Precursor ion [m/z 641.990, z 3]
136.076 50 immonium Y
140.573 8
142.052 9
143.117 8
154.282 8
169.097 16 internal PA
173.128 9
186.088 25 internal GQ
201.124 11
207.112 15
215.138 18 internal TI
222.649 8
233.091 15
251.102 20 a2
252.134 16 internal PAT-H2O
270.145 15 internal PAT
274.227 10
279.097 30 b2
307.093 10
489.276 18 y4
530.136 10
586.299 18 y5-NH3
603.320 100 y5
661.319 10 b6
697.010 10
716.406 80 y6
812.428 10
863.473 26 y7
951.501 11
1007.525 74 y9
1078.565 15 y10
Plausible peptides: {"YDPATIGQAGSFLNSNIR": "high, 90%"}
Formula: C84H130N24O28; Monoisotopic mass: 1922.9486 Da; Matched intensity: 78%; Protein: Protein involved in gliding motility SprA (SAMN05444388_101261, A0A1M5G5I4); Location: 388-405; Residues the ladder does not order: Y1-D2, P3-I6, G7-Q8, G10-S11, S15-R18

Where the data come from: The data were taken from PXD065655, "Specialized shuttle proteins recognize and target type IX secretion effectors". The sample comes from Flavobacterium johnsoniae. Digestion protease: trypsin. Tandem mass spectra were obtained on Q Exactive Plus. Peaks come from MaxQuant's processed lists, in which most multiply charged fragments are given as 1+.